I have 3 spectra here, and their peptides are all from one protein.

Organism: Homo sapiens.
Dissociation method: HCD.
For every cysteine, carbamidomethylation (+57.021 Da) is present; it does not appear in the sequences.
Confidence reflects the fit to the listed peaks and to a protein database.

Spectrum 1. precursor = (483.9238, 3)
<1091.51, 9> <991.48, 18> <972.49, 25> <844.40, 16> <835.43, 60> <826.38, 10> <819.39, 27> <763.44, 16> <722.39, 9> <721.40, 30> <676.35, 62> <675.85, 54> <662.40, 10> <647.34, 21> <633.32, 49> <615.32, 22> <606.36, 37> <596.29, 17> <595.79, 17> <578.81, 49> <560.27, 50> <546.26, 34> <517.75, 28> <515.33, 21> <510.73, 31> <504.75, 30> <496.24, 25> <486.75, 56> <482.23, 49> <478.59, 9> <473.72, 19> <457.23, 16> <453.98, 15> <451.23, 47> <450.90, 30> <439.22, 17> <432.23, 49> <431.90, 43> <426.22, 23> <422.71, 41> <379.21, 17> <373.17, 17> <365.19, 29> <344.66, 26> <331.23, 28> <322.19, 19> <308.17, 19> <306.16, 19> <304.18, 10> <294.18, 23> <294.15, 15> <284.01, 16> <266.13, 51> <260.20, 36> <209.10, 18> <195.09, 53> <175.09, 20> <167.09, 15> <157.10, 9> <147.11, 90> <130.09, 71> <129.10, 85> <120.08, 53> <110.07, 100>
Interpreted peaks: 147.11 [y_1 +K]; 260.20 [y_2 +L]; 331.23 [y_3 +A]; 606.36 [y_5 +FQ]; 721.40 [y_6 +D]; 835.43 [y_7 +N]; 972.49 [y_8 +H]; 486.75 [y_8++]; 578.81 [y_10++ +AL]; 647.34 [y_11++ +H]; 431.90 [y_11+++]; 675.85 [y_12++ +G]; 450.90 [y_12+++]; 157.10 [b_2 +VG]; 294.15 [b_3 +H]; 365.19 [b_4 +A]; 308.17 [b_6++ +LH]; 844.40 [b_8 +ND]; 422.71 [b_8++]; 991.48 [b_9 +F]; 496.24 [b_9++]; 560.27 [b_10++ +Q]; 595.79 [b_11++ +A]; 130.09 [y_1-NH3]; 826.38 [b_8-H2O]; 129.10 [a_2]; 167.09 [internal GH-CO]; 195.09 [internal GH]; 209.10 [internal HA]; 266.13 [internal GHA]; 322.19 [internal HAL]; 379.21 [internal GHAL]; 110.07 [immonium H]; 120.08 [immonium F]; 432.23 [y_11+++ M+1]; 451.23 [y_12+++ M+1]; 596.29 [b_11++ M+1]; 676.35 [y_12++ M+1]
Top candidate: VGHALHNDFQALK
Chance of being right: 99%

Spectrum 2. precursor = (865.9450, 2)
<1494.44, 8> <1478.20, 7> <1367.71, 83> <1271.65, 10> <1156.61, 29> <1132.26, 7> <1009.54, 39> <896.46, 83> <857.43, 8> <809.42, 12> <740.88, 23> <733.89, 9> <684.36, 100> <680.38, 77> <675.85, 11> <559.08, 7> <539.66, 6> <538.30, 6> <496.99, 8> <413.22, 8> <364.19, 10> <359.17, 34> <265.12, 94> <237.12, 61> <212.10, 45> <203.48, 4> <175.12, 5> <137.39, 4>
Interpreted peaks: 175.12 [y_1 +R]; 413.22 [y_3 +HT]; 680.38 [y_6 +PGL]; 809.42 [y_7 +E]; 896.46 [y_8 +S]; 1009.54 [y_9 +L]; 1156.61 [y_10 +F]; 1367.71 [y_12 +PN]; 684.36 [y_12++]; 733.89 [y_13++ +V]; 265.12 [b_2 +TY]; 364.19 [b_3 +V]; 237.12 [a_2]; 857.43 [parent-NH3++]; 212.10 [internal PN]; 359.17 [internal PNF]
Top candidate: TYVPNFLSEPGLHTR
Chance of being right: 99%

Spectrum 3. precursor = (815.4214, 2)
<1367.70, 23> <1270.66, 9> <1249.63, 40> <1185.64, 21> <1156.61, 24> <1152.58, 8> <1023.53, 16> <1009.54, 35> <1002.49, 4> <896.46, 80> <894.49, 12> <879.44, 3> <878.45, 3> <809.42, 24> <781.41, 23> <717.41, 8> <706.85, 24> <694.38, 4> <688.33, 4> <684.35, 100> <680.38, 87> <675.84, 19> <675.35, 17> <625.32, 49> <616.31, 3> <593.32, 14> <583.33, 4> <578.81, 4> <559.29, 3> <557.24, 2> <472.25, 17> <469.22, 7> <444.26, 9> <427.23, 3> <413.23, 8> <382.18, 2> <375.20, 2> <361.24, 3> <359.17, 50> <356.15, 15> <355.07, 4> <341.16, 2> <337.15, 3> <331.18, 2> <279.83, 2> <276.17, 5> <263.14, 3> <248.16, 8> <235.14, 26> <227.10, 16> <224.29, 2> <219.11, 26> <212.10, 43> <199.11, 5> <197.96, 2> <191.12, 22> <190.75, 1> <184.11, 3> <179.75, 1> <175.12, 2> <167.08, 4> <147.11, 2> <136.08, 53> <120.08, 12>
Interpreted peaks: 175.12 [y_1 +R]; 276.17 [y_2 +T]; 413.23 [y_3 +H]; 583.33 [y_5 +GL]; 680.38 [y_6 +P]; 809.42 [y_7 +E]; 896.46 [y_8 +S]; 1009.54 [y_9 +L]; 1156.61 [y_10 +F]; 578.81 [y_10++]; 1270.66 [y_11 +N]; 1367.70 [y_12 +P]; 684.35 [y_12++]; 263.14 [b_2 +YV]; 878.45 [y_8-H2O]; 879.44 [y_8-NH3]; 675.35 [y_12-H2O++]; 675.84 [y_12-NH3++]; 235.14 [a_2]; 184.11 [internal PN-CO]; 199.11 [internal EP-CO]; 212.10 [internal PN]; 227.10 [internal EP]; 359.17 [internal PNF]; 375.20 [internal NFL]; 472.25 [internal PNFL]; 559.29 [internal PNFLS]; 688.33 [internal PNFLSE]; 120.08 [immonium F]; 136.08 [immonium Y]
Top candidate: YVPNFLSEPGLHTR
Chance of being right: 99%

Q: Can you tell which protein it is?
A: Apoptosis-enhancing nuclease (AEN, Q8WTP8).

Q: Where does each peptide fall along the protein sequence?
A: VGHALHNDFQALK (191-203), TYVPNFLSEPGLHTR (215-229), YVPNFLSEPGLHTR (216-229).

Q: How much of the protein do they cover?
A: Sequence coverage: 28/325 residues, 9%.